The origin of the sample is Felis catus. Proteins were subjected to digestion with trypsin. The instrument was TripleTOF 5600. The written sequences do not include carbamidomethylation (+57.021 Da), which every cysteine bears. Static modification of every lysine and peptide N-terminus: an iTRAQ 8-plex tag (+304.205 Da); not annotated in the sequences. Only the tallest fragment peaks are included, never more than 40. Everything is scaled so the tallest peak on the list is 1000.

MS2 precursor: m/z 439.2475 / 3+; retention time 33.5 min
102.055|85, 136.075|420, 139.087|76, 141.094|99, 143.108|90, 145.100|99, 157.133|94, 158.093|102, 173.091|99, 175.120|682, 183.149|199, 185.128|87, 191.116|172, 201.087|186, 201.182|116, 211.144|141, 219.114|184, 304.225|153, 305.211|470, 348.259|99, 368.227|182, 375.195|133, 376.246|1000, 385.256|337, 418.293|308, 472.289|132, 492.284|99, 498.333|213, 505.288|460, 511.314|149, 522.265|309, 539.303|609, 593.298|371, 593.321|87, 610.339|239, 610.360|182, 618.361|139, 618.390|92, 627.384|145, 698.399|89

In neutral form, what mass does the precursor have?
Multiplying (m/z − 1.00728) by 3 gives a neutral mass of 1314.721 Da.

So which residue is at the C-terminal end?
R, arginine.

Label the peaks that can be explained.
175.120,y1 +R
375.195,y3 +AE
522.265,y4 +F
593.298,y5 +A
376.246,b1 +A
539.303,b2 +Y
610.360,b3 +A
158.093,y1-NH3
348.259,a1
511.314,a2
157.133,internal AL-CO
173.091,internal AE-CO
185.128,internal AL
201.087,internal AE
102.055,imm E
136.075,imm Y
305.211,cleaved tag

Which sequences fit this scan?
AYALAFAER
Est. probability: 99%

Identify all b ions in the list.
b1, b2 and b3.